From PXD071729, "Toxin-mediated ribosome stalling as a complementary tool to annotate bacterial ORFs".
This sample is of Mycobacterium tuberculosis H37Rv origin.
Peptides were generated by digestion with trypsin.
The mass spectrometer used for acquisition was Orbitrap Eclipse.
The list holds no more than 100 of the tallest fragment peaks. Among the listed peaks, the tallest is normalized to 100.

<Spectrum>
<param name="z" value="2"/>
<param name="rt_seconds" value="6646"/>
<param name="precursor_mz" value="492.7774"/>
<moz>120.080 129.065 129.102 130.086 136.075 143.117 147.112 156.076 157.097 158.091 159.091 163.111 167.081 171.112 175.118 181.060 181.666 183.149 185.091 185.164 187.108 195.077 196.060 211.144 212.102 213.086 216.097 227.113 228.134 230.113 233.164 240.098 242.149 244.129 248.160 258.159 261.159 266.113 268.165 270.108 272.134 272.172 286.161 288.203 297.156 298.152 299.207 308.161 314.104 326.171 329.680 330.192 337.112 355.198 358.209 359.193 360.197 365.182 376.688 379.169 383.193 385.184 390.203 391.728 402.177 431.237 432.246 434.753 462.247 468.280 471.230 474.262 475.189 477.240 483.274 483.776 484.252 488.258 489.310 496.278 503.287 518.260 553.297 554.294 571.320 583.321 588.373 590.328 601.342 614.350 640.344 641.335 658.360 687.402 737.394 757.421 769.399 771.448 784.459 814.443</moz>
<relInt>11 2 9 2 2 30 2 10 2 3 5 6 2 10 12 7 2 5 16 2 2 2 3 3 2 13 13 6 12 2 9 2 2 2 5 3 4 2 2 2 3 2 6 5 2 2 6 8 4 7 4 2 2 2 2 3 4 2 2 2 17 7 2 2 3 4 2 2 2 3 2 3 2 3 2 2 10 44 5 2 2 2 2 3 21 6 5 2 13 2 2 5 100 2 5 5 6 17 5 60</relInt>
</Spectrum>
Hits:
1. AVGVSPGELR (99%)
Modified residues: none
Calculated monoisotopic mass: 983.5400 Da
Backbone bonds with an ion: 7 of 9
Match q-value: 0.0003
Source protein: Large ribosomal subunit protein uL29 (rpmC, P9WHA7)
Protein positions: 2-11
Organism: Mycobacterium tuberculosis
Residues the ladder does not order: A1-V2, G7-E8
Peaks accounted for:
175.118: y1
288.203: y2
474.262: y4
571.320: y5
286.161: y5++
658.360: y6
329.680: y6++
757.421: y7
814.443: y8
171.112: b2
228.134: b3
158.091: y1-NH3
554.294: y5-NH3
640.344: y6-H2O
641.335: y6-NH3
143.117: a2
483.776: prec-H2O++
129.102: int(VG-CO)
157.097: int(VG)
167.081: int(SP-H2O)
185.091: int(SP)
187.108: int(VS)
244.129: int(GVS)
Likely interfering peptide: DPLGIGAANR/2 at m/z 492.27, with b2 213.086, b3 326.171, y3 360.197, b4 383.193, y4 431.237, y5 488.258, b5 496.278, b6 553.297, y6 601.342, y8 771.448